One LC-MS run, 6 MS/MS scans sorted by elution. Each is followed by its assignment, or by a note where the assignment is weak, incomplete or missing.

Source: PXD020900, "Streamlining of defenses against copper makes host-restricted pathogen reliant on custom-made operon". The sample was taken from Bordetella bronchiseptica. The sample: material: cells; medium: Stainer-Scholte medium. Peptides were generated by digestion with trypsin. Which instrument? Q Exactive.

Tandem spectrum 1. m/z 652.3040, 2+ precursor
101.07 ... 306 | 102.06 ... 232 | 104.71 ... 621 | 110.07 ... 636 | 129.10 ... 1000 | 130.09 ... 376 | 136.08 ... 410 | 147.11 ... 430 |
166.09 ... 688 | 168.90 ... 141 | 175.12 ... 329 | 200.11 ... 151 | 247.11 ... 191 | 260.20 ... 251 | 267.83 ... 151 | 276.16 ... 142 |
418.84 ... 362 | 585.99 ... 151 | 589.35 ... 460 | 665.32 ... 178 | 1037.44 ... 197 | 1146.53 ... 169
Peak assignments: no assignments
Interpretation: unknown
Precursor neutral mass: 1302.593 Da

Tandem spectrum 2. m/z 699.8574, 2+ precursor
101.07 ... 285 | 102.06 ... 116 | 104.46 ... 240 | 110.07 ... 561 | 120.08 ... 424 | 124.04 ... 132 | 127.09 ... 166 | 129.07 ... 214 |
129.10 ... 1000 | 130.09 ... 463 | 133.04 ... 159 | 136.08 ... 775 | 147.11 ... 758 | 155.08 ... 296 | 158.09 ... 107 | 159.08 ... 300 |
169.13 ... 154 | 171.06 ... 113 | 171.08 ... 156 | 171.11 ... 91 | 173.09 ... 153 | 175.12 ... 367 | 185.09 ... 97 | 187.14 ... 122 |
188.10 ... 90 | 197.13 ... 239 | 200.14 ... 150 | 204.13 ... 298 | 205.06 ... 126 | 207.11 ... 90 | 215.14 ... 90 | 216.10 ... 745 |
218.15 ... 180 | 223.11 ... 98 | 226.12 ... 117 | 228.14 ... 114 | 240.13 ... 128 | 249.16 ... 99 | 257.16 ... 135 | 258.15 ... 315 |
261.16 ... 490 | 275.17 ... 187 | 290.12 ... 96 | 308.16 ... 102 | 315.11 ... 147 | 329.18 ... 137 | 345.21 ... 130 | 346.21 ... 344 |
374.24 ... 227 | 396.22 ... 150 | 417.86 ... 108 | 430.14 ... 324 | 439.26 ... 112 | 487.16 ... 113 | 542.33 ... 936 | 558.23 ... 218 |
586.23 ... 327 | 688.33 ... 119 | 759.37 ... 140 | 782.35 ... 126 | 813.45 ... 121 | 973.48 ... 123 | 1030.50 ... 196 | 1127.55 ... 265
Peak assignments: no assignments
Interpretation: none found
Precursor neutral mass: 1397.700 Da

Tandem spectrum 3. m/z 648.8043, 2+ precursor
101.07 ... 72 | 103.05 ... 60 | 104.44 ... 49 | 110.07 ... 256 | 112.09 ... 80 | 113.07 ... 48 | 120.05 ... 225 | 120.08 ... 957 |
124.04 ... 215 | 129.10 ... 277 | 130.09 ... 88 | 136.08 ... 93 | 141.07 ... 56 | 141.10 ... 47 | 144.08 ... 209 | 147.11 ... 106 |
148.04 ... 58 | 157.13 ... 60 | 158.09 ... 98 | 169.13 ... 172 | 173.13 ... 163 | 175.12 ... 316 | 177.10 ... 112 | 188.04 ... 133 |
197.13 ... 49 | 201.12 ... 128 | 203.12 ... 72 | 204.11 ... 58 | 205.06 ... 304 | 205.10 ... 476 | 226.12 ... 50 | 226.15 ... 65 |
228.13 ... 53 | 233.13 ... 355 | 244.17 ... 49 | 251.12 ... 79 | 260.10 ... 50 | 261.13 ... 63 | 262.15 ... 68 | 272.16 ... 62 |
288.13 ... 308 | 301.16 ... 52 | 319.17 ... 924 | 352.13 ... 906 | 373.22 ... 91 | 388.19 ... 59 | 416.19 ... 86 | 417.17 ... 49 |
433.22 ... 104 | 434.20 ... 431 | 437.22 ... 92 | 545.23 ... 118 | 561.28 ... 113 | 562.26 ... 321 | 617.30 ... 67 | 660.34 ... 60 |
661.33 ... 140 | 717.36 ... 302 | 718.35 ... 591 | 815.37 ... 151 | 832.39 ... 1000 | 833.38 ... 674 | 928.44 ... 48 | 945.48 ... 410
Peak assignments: no assignments
Interpretation: unidentified
Precursor neutral mass: 1295.594 Da

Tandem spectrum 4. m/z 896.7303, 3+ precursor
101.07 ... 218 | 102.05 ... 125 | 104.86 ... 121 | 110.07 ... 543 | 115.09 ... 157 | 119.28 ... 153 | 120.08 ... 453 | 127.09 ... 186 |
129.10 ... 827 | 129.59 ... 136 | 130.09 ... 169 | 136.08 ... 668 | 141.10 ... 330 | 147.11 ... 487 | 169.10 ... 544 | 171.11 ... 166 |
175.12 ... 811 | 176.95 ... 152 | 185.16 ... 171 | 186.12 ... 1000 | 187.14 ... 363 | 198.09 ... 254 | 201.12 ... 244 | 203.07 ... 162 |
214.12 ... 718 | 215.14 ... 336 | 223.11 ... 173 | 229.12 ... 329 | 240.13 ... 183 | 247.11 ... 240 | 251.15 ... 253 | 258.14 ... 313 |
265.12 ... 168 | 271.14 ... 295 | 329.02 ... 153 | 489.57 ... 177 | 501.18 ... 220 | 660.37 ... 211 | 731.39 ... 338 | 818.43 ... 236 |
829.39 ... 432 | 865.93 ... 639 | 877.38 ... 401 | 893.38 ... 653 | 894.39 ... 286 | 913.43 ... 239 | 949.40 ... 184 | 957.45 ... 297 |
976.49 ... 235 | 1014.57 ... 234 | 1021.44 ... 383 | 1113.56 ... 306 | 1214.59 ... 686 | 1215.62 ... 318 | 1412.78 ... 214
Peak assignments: no assignments
Interpretation: unassigned
Precursor neutral mass: 2687.169 Da

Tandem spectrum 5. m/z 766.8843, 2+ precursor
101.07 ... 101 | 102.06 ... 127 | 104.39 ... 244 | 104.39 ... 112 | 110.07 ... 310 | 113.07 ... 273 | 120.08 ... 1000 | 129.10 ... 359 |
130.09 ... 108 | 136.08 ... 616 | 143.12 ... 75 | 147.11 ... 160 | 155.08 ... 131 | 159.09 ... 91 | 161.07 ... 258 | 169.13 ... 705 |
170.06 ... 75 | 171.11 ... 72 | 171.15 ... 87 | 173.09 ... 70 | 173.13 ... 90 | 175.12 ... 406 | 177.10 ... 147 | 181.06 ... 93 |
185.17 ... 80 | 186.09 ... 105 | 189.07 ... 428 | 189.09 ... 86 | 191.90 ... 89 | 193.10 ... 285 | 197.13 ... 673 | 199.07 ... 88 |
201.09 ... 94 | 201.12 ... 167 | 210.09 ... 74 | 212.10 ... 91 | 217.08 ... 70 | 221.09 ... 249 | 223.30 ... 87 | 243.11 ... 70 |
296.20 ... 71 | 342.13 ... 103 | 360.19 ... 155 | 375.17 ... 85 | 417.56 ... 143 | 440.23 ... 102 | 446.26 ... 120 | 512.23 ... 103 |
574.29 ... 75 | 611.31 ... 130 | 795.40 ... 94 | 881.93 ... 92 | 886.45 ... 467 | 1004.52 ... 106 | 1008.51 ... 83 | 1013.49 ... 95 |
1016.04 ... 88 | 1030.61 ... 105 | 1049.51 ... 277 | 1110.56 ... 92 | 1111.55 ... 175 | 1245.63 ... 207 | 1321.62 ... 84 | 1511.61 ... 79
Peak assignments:
y1+ 147.11
y4+ 446.26
y8+ 886.45
y9+ 1049.51
y11+ 1245.63
b2+ 189.07
y1-H2O+ 129.10
y1-NH3+ 130.09
a2+ 161.07
int(VPV) 296.20
int(PED) 342.13
int(PVY) 360.19
int(PEDVAV) 611.31
immonium E 102.06
immonium Y 136.08
Interpretation: GMVPVYPEDVAVEK
Assignment confidence: 90%
Modified residues: none | Precursor neutral mass: 1531.754 Da

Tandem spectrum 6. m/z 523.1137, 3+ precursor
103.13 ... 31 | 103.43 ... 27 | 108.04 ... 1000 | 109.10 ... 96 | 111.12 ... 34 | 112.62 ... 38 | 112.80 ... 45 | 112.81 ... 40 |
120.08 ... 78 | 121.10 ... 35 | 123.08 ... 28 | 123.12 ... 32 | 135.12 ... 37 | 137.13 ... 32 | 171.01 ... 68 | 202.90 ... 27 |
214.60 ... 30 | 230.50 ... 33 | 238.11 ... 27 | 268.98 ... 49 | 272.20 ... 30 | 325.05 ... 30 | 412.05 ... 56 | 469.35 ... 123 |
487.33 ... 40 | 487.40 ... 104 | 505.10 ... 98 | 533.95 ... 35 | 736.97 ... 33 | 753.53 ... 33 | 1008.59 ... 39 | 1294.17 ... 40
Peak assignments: no assignments
Interpretation: no peptide assigned
Precursor neutral mass: 1566.319 Da